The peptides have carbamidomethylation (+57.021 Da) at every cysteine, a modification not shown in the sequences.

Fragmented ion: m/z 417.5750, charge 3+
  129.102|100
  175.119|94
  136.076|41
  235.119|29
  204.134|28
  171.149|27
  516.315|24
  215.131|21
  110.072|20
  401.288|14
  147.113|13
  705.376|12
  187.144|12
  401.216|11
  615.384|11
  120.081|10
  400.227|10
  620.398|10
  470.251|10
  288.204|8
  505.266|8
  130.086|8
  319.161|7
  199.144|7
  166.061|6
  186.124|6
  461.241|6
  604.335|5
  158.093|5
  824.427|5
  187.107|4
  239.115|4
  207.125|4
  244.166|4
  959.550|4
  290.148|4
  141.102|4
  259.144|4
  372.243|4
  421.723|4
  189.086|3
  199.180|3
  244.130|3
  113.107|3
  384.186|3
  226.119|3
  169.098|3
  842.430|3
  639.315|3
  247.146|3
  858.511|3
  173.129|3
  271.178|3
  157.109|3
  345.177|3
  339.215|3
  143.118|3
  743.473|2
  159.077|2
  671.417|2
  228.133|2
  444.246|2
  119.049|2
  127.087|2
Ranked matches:
1. YKTDKVDLLR (firm, 98%)
Mods: none | Calculated mass: 1249.7030 Da | Protein: glutathione transferase (LOC100841218, I1HFD6) | Position in protein: 79-88 | Protein's organism: Brachypodium distachyon | Order not shown by the fragments: Y1-K2
Identified fragments: Imm-Y = 136.076; y1-H2O = 157.109; y1-NH3 = 158.093; y1 = 175.119; y2-NH3 = 271.178; y2 = 288.204; KTD internal = 345.177; y6^2 = 372.243; y3 = 401.288; TDKV internal = 444.246; y4 = 516.315; y5 = 615.384; y6 = 743.473; y7 = 858.511; y8 = 959.550

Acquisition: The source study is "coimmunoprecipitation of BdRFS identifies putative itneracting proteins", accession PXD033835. The biological source of the sample is Brachypodium distachyon. Recorded for this sample: material: leaf; health: healthy; extract: co-immunoprecipitation eluate, in-gel trypsin digest. Digested with trypsin. Note that the instrument was Q Exactive HF. Charge deconvolution was applied to those fragments whose charge was readable.